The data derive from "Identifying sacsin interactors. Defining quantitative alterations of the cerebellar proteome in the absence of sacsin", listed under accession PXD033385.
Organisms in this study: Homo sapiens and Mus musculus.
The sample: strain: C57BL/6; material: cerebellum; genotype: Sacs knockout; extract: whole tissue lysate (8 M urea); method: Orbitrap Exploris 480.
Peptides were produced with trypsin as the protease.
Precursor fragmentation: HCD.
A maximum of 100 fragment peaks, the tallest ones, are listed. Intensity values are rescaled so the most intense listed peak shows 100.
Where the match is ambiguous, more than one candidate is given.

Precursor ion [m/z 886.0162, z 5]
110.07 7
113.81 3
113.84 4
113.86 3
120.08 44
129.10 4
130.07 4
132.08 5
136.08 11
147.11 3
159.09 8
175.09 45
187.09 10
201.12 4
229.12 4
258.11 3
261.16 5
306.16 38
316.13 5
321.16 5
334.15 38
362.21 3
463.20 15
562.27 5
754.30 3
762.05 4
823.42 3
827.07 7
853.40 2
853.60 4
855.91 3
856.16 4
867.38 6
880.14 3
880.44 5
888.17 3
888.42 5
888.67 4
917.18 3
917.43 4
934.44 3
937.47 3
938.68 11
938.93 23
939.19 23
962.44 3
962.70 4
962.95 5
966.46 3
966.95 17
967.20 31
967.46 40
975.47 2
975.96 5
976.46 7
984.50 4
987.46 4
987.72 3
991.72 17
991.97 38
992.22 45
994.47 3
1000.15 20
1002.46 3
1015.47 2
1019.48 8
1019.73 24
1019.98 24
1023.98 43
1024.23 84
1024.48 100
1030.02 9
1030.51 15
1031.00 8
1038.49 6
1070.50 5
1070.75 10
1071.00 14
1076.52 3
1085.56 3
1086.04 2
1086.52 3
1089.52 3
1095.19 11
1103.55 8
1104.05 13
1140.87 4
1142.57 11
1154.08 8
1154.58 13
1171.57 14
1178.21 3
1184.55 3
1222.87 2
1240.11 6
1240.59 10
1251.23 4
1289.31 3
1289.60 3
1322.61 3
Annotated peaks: {"120.08": "imm F", "306.16": "a2", "334.15": "b2", "1000.15": "y27^3", "463.20": "b3", "1171.57": "y21^2", "136.08": "imm Y", "1095.19": "y30^3", "159.09": "imm W", "110.07": "imm H", "827.07": "y22^3", "1038.49": "y28^3", "1240.11": "y22^2", "261.16": "y3", "562.27": "b4", "984.50": "y17^2", "1140.87": "y31^3", "1251.23": "y34^3", "129.10": "y1-18", "1076.52": "y19-18^2", "362.21": "y4", "1002.46": "y9", "147.11": "y1"}
Proposed sequence: FWEVISDEHGIDPTGTYHGDSDLQLERINVYYNEATGGK
Match probability: 0.90
Elemental formula: C196H285N51O67
Calculated monoisotopic mass: 4425.0462 Da
Bond coverage: 15 of 38
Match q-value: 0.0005
Source protein: Tubulin beta-4B chain (TUBB4B, P68371)
Organism: Homo sapiens
Observed mass: 4425.045 Da
Stretches of unproven order: F1-W2, S6-E8, G10-I11, P13-Y17, G19-D22, L23-V30, Y31-A35